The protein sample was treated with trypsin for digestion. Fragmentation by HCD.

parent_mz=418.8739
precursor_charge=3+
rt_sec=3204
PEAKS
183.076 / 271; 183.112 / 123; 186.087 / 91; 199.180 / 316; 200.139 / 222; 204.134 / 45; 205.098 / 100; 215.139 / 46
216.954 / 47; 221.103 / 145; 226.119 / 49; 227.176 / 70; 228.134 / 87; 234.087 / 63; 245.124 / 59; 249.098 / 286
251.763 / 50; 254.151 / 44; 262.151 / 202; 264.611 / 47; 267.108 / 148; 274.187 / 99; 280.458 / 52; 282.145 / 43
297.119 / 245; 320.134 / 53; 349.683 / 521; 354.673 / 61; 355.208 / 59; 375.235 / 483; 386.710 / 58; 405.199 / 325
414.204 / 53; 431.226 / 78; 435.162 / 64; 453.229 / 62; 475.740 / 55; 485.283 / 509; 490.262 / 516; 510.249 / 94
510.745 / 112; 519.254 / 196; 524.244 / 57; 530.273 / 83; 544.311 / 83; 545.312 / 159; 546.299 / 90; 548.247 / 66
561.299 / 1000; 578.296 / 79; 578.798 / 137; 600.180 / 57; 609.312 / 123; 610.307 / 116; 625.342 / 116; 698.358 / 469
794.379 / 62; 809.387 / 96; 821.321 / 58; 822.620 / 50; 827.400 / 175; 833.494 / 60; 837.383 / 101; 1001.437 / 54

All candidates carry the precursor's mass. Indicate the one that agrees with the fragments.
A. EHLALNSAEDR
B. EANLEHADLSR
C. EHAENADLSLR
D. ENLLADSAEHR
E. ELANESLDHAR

B; EANLEHADLSR.

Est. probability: 99%
Assigned peaks: 183.076 -> b2-H2O | 186.087 -> int. AN | 200.139 -> int. NL-CO | 228.134 -> int. NL | 245.124 -> y2-NH3 | 249.098 -> int. EH-H2O | 262.151 -> y2 | 267.108 -> int. EH | 297.119 -> b3-H2O | 349.683 -> y6^2 | 375.235 -> y3 | 405.199 -> y7-H2O^2 | 414.204 -> y7^2 | 490.262 -> y4 | 519.254 -> y9-NH3^2 | 561.299 -> y5 | 698.358 -> y6 | 809.387 -> y7-H2O | 827.400 -> y7